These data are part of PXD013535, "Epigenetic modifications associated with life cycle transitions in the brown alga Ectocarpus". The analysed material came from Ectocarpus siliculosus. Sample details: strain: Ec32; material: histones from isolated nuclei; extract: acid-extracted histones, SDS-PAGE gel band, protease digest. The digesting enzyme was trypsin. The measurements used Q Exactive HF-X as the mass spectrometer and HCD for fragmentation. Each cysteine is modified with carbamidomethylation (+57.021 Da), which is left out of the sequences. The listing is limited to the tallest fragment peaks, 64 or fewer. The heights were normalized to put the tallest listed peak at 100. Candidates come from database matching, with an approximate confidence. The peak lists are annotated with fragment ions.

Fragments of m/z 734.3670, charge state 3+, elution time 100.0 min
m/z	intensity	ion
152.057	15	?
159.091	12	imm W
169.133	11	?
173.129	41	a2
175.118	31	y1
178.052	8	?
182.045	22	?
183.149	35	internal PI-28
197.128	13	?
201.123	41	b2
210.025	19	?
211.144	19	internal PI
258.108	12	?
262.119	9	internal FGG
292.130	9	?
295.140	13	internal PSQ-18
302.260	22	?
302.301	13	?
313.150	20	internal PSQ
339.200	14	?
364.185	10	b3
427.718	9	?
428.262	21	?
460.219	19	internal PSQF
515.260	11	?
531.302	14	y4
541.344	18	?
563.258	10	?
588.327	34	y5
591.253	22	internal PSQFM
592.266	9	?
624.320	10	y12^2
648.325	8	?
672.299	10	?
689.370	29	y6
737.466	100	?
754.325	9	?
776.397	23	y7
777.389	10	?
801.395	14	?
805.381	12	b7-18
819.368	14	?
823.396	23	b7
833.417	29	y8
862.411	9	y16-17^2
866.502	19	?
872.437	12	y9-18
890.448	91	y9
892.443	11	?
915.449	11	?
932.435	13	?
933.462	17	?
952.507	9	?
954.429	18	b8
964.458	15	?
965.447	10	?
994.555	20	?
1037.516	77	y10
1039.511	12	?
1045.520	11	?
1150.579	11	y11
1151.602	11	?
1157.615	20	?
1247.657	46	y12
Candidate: SLYPSQFMPIFGGSTGGWLR (high)
Modifications: none
Formula: C103H149N25O27S
Calculated mass: 2200.0775 Da
Precursor mass error: +0.7 ppm
Cleavages seen: 13 of 19
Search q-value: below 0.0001
Source protein: Photosystem I reaction center subunit II (psaD, D1J785)
Position in protein: 2-21
Observed mass: 2200.079 Da
Order not fixed by the main ion series: S1-L2, P4-F7, G17-L19